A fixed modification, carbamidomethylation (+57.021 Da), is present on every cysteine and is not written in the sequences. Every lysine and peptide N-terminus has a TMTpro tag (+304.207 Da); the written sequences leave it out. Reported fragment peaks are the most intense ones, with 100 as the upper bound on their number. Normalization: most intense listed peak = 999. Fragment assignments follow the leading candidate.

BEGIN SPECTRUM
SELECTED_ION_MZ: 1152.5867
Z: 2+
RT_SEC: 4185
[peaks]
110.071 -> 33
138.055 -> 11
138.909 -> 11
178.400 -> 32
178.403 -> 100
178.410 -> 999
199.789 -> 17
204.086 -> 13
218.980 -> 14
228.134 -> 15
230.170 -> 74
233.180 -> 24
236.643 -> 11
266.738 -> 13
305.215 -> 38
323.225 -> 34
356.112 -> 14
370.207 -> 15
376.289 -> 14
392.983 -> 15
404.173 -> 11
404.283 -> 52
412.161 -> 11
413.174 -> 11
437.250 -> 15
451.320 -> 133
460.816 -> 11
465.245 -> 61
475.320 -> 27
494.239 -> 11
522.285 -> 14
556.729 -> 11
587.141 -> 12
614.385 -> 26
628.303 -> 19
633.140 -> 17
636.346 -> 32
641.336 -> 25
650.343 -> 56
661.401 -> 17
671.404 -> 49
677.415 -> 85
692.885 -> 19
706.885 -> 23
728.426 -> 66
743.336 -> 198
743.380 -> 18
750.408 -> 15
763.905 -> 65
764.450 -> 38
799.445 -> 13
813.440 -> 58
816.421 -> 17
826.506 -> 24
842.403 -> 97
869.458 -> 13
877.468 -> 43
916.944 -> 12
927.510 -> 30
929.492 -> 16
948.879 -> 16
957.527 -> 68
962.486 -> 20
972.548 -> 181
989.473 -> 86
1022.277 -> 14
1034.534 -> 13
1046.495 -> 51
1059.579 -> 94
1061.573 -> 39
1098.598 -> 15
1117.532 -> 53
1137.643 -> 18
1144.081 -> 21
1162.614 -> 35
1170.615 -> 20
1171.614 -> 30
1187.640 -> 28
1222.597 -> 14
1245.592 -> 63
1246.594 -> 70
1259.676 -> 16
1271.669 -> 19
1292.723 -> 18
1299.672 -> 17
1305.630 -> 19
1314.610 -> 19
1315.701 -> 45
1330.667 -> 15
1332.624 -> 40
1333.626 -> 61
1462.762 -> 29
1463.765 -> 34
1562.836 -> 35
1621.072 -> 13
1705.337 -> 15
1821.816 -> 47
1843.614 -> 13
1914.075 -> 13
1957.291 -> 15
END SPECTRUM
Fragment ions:
- y1, 451.320
- y2, 614.385
- y3, 671.404
- y4, 728.426
- y6, 972.548
- y7, 1059.579
- y8, 1187.640
- y10, 1315.701
- y11, 1462.762
- b1, 465.245
- b2, 628.303
- b3, 743.336
- b4, 842.403
- b5, 989.473
- b6, 1046.495
- b7, 1117.532
- b8, 1245.592
- b9, 1332.624
- y8-NH3, 1170.615
- b9-H2O, 1314.610
- a1, 437.250
- prec-NH3 2+, 1144.081
- intact tag, 305.215
- b8 M+1, 1246.594
- b9 M+1, 1333.626
- y11 M+1, 1463.765
Top candidate: CYDVFGAQSPFGGYK 0.99
Modified residues: only the fixed ones
Molecular formula: C94[13C]14H156N20[15N]4O29S
Calculated monoisotopic mass: 2303.1542 Da
Error: +2.0 ppm
Bonds covered: 13 of 14
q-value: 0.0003
Protein: Aldehyde dehydrogenase, mitochondrial (ALDH2, P05091)
Protein positions: 472-486
Taxon: Homo sapiens
Cleavage: one end was not made by the enzyme

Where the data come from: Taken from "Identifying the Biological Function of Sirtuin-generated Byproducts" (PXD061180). Taxon: Homo sapiens. The sample: strain: HCT116; material: cell lysate; extract: soluble fraction after 48-58 °C heat gradient; multiplexed treatments: water control, O-acetyl-ADP-ribose, ADP-ribose, nicotinamide, NAD, AMP (1 mM each). The protease used was trypsin. Instrument: Orbitrap Fusion Lumos (fragmentation by HCD).